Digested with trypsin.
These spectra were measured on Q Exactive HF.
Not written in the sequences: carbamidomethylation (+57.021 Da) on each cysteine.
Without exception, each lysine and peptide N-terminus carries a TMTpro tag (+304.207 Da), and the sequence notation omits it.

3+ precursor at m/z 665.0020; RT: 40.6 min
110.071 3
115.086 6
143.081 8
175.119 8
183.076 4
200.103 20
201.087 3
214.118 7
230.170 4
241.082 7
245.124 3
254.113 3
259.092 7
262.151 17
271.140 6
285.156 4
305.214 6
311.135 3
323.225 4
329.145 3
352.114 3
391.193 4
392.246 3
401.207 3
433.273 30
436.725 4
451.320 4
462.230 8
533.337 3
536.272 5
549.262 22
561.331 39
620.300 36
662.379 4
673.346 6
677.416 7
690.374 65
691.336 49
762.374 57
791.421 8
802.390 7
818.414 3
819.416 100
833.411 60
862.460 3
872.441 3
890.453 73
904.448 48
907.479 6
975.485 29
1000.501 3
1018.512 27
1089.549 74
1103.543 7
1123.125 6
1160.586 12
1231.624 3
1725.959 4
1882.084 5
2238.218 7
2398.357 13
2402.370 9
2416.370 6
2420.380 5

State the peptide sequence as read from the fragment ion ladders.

The precursor at m/z 665.0020 with charge 3+ has a neutral mass of 1991.984 Da.

From the C-terminus, the y series, with water plus one proton (19.018) as its origin:
y1 175.119: +156.101 = R
y2 262.151: +87.032 = S
y3 391.193: +129.042 = E
y4 462.230: +71.037 = A
y5 549.262: +87.032 = S
y6 620.300: +71.038 = A
y7 691.336: +71.036 = A
y8 762.374: +71.038 = A
y9 833.411: +71.037 = A
y10 904.448: +71.037 = A
y11 975.485: +71.037 = A
y12 1103.543: +128.058 = Q
From the final y ion to the full peptide (MH+): 889.45 = a gap, not read here

b ions in order from the N-terminus, measured from a proton (1.007):
b1 433.273: +432.266 = Q with the terminal +304.21
b2 561.331: +128.058 = Q
b3 690.374: +129.043 = E
b4 819.416: +129.042 = E
b5 890.453: +71.037 = A
b6 1018.512: +128.059 = Q
b7 1089.549: +71.037 = A
b8 1160.586: +71.037 = A
b9 1231.624: +71.038 = A

The match is the peptide QQEEAQAAAAAASAESR. Its calculated mass is 1991.983 Da.

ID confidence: 0.99
Identified fragments: {"y1+": 175.119, "y2+": 262.151, "y3+": 391.193, "y4+": 462.230, "y5+": 549.262, "y6+": 620.300, "y7+": 691.336, "y8+": 762.374, "y9+": 833.411, "y10+": 904.448, "y11+": 975.485, "y12+": 1103.543, "b1+": 433.273, "b2+": 561.331, "b3+": 690.374, "b4+": 819.416, "b5+": 890.453, "b6+": 1018.512, "b7+": 1089.549, "b8+": 1160.586, "b9+": 1231.624, "y2-NH3+": 245.124, "b3-NH3+": 673.346, "b4-NH3+": 802.390, "b5-H2O+": 872.441, "b6-H2O+": 1000.501, "a2+": 533.337, "a3+": 662.379, "a4+": 791.421, "a5+": 862.460, "internal-AA-CO": 115.086, "internal-AA": 143.081, "internal-EA-H2O": 183.076, "internal-AQ": 200.103, "internal-EA": 201.087, "internal-AAA": 214.118, "internal-EE-H2O": 241.082, "internal-EE": 259.092, "internal-AQA": 271.140, "internal-AAAA": 285.156, "internal-EAQ-H2O": 311.135, "internal-EAQ": 329.145, "whole tag": 305.214}